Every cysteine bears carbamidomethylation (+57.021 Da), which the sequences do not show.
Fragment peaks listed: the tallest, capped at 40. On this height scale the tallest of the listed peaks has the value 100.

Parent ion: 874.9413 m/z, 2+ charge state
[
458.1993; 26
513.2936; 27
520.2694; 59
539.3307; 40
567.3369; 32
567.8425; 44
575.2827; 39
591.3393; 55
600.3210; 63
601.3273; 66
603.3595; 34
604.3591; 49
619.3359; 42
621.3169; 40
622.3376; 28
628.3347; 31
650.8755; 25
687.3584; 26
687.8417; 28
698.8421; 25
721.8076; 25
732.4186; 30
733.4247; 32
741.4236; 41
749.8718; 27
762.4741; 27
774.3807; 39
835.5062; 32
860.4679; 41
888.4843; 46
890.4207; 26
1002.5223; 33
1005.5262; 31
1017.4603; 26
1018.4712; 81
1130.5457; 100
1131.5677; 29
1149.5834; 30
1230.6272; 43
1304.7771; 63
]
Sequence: TLFSAVLQDSSPAAWR, 90%
Chemical formula: C79H121N21O24 | Calculated mass: 1747.8893 Da | Residues the ladder does not order: T1-A5, P12-R16
Peak identities: 520.2694 (b5); 591.3393 (a6); 600.3210 (y5); 601.3273 (b6-H2O); 619.3359 (b6); 687.3584 (y6); 732.4186 (b7); 774.3807 (y7); 860.4679 (b8); 1017.4603 (y9); 1130.5457 (y10); 1131.5677 (b11-H2O); 1149.5834 (b11)

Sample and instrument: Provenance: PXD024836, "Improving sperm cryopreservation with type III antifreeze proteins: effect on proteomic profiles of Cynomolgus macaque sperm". Sample conditions: organism: Macaca fascicularis; material: sperm. Enzymatic digestion was performed using trypsin. Instrument of acquisition: timsTOF Pro.